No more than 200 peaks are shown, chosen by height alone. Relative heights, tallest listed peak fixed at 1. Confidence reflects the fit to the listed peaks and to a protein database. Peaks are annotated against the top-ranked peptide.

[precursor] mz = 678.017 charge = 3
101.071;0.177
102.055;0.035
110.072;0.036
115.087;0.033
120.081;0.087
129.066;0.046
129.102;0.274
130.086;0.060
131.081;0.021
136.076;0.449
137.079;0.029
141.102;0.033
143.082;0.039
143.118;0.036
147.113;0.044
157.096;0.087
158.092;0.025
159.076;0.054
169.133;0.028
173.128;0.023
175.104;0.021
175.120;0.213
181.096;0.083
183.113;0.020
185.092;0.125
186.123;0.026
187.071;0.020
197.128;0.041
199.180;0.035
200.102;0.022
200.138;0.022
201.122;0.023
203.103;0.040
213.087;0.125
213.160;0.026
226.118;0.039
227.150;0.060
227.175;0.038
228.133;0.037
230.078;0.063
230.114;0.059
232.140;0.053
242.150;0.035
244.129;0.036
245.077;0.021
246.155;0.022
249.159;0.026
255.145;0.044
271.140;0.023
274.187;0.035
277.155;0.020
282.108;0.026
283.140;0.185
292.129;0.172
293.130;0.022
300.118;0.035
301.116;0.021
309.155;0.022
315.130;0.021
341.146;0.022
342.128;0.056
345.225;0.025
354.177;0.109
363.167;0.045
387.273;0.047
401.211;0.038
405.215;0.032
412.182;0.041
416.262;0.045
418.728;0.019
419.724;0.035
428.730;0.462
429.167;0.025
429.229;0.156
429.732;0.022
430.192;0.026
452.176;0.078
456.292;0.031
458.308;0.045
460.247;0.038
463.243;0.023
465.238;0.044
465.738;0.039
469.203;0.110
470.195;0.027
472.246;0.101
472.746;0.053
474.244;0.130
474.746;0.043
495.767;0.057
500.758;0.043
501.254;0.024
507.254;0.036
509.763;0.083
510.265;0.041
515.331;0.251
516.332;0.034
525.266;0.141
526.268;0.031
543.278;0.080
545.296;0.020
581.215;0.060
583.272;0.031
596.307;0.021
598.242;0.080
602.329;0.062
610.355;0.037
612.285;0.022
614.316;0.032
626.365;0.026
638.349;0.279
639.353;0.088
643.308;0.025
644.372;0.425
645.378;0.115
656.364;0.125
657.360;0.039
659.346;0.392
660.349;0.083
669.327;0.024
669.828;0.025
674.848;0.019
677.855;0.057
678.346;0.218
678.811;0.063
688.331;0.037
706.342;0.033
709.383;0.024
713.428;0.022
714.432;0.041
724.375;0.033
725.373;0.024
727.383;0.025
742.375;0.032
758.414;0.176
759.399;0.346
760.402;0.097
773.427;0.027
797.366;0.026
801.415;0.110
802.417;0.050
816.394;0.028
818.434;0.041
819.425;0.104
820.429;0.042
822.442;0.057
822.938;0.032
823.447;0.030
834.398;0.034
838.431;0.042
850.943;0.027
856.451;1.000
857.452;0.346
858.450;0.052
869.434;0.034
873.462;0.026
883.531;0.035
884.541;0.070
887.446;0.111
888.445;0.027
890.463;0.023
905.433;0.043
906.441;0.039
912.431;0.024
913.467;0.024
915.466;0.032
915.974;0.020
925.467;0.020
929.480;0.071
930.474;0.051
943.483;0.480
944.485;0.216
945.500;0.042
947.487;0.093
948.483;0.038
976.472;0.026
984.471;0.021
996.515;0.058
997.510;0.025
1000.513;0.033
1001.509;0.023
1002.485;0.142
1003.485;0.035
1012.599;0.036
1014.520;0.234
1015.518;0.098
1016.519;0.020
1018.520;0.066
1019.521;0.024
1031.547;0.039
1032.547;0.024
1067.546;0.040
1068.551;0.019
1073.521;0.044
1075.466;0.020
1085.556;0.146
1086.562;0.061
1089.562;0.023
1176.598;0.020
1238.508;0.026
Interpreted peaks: 175.12: y1; 274.19: y2; 387.27: y3; 458.31: y4; 515.33: y5; 644.37: y6; 759.40: y7; 856.45: y8; 428.73: y8++; 943.48: y9; 472.25: y9++; 1014.52: y10; 1085.56: y11; 187.07: b2; 430.19: b4; 543.28: b5; 656.36: b6; 819.43: b7; 947.49: b8; 474.24: b8++; 1018.52: b9; 509.76: b9++; 1089.56: b10; 1176.60: b11; 158.09: y1-NH3; 626.37: y6-H2O; 742.38: y7-NH3; 419.72: y8-H2O++; 925.47: y9-H2O; 463.24: y9-H2O++; 996.52: y10-H2O; 1067.55: y11-H2O; 412.18: b4-H2O; 525.27: b5-H2O; 638.35: b6-H2O; 801.42: b7-H2O; 401.21: b7-H2O++; 465.24: b8-H2O++; 1000.51: b9-H2O; 500.76: b9-H2O++; 501.25: b9-NH3++; 102.06: a1; 159.08: a2; 1016.52: p++; 115.09: internal AA-CO; 129.07: internal GA; 143.08: internal AA; 157.10: internal SP-CO; 185.09: internal SP; 199.18: internal II-CO; 200.10: internal QA; 213.09: internal PD; 213.16: internal LV; 227.18: internal II; 230.11: internal AAS; 242.15: internal GAL; 244.13: internal DK; 245.08: internal DE; 249.16: internal IY-CO; 271.14: internal QAA; 277.16: internal IY; 282.11: internal SPD-H2O; 292.13: internal YQ; 300.12: internal SPD; 342.13: internal PDE; 363.17: internal YQA; 405.22: internal IYQ; 583.27: internal PDEGAL; 101.07: immonium Q; 136.08: immonium Y; 137.08: immonium Y iso1; 293.13: internal YQ iso1; 429.23: y8++ iso1; 429.73: y8++ iso2; 465.74: b8-H2O++ iso1; 472.75: y9++ iso1; 474.75: b8++ iso1; 510.27: b9++ iso1; 516.33: y5 iso1; 526.27: b5-H2O iso1; 639.35: b6-H2O iso1; 645.38: y6 iso1; 760.40: y7 iso1; 802.42: b7-H2O iso1; 820.43: b7 iso1; 857.45: y8 iso1; 858.45: y8 iso2; 944.49: y9 iso1; 948.48: b8 iso1; 997.51: y10-H2O iso1; 1001.51: b9-H2O iso1; 1015.52: y10 iso1; 1019.52: b9 iso1; 1068.55: y11-H2O iso1; 1086.56: y11 iso1
Sequences that fit:
1) EGDKIIYQAASPDEGALVR: very strong
Cleavages seen: 16 of 18 | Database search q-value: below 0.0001 | Species: Mus musculus

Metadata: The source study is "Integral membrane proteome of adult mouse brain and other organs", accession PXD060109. organism=Mus musculus. The proteins had been digested by trypsin.